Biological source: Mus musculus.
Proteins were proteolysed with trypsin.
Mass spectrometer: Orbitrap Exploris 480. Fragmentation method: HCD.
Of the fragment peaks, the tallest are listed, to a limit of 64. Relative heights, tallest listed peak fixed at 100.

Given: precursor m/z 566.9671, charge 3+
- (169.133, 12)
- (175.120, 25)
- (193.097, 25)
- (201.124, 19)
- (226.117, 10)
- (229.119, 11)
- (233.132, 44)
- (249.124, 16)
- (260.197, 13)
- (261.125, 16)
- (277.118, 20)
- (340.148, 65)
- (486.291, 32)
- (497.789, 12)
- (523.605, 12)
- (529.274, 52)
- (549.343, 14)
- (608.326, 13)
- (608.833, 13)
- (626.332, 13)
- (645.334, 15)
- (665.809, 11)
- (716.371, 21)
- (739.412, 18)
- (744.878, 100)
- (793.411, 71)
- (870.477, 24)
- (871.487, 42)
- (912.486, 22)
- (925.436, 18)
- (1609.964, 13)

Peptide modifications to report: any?
No, nothing to report.

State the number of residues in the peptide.
Number of residues: 15.

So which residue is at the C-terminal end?
Arginine, symbol R.

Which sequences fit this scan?
IPGTDRFPGINENLR (very high, 99%)

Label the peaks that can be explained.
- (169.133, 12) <?>
- (175.120, 25) <y1+>
- (193.097, 25) <?>
- (201.124, 19) <?>
- (226.117, 10) <?>
- (229.119, 11) <?>
- (233.132, 44) <?>
- (249.124, 16) <?>
- (260.197, 13) <?>
- (261.125, 16) <?>
- (277.118, 20) <?>
- (340.148, 65) <?>
- (486.291, 32) <?>
- (497.789, 12) <?>
- (523.605, 12) <?>
- (529.274, 52) <y14+++>
- (549.343, 14) <?>
- (608.326, 13) <y10++>
- (608.833, 13) <y10++ iso1>
- (626.332, 13) <?>
- (645.334, 15) <y5+>
- (665.809, 11) <?>
- (716.371, 21) <y12++>
- (739.412, 18) <?>
- (744.878, 100) <y13++>
- (793.411, 71) <y14++>
- (870.477, 24) <?>
- (871.487, 42) <?>
- (912.486, 22) <y8+>
- (925.436, 18) <?>
- (1609.964, 13) <?>